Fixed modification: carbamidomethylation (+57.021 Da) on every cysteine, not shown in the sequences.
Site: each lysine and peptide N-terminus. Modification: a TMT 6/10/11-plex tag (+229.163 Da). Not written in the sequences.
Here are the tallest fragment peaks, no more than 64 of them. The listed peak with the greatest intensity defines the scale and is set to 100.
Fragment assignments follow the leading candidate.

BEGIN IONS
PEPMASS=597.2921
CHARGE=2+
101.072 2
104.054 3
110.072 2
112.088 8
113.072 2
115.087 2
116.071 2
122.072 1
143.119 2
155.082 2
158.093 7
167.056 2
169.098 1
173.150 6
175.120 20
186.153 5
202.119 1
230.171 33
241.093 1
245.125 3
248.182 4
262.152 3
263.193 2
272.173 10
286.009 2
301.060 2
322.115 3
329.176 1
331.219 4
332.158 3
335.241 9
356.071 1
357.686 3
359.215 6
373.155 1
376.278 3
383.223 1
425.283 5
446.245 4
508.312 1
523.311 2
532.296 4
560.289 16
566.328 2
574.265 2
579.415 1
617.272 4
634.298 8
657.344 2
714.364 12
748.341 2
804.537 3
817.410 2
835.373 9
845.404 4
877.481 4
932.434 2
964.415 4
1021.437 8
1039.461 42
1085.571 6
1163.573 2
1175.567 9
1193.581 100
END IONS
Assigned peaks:
Imm-M: 104.054
Imm-R-NH3: 112.088
y1-NH3: 158.093
y1: 175.120
whole tag: 230.171
y2-NH3: 245.125
y2: 262.152
a1: 331.219
y3-NH3: 332.158
b1: 359.215
internal PGMS: 373.155
b2: 446.245
a3: 532.296
b3: 560.289
y6-NH3: 617.272
y6: 634.298
b4: 657.344
b5: 714.364
y7: 748.341
a6: 817.410
y8: 835.373
b6: 845.404
b7: 932.434
parent: 1193.581
Top candidate: ESNPGMSSR
How sure: confident, 99%
Calculated mass: 1192.5709 Da | Precursor error: -1.1 ppm | Share of listed intensity explained: 61% | Cleavages seen: 8 of 8 | Cleavage: one end was not made by the enzyme

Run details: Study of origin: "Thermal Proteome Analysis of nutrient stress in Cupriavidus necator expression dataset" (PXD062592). Material from Cupriavidus necator H16 was analysed. Sample details: strain: H16; material: cells. Peptides were produced with trypsin as the protease. Analysis was carried out on Q Exactive. Fragment m/z values are singly charged equivalents where a charge could be assigned, and as recorded otherwise.